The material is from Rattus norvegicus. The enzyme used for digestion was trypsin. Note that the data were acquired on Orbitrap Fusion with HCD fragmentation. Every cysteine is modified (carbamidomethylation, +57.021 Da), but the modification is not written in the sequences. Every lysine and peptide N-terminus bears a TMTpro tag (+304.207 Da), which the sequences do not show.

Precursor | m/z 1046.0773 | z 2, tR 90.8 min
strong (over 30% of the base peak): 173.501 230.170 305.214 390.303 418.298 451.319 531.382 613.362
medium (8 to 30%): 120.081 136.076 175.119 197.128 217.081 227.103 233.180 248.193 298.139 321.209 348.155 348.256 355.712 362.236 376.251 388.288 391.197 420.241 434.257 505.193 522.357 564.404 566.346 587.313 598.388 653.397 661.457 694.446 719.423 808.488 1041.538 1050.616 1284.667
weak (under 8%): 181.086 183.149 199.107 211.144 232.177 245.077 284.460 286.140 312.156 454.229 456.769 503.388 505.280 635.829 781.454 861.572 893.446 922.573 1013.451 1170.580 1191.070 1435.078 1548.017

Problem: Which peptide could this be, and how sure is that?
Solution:
#1 LLYNLEMEQMAK (confidence 99%)

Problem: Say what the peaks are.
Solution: 451.319: y1 | 418.298: b1 | 305.214: cleaved tag | 531.382: b2 | 390.303: a1 | 522.357: y2 | 808.488: b4 | 1050.616: b6 | 136.076: imm Y | 694.446: b3 | 653.397: y3 | 391.197: internal LYN | 1041.538: y6 | 503.388: a2 | 1170.580: y7 | 781.454: y4

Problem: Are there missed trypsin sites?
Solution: None.

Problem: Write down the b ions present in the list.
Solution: b1, b2, b3, b4 and b6.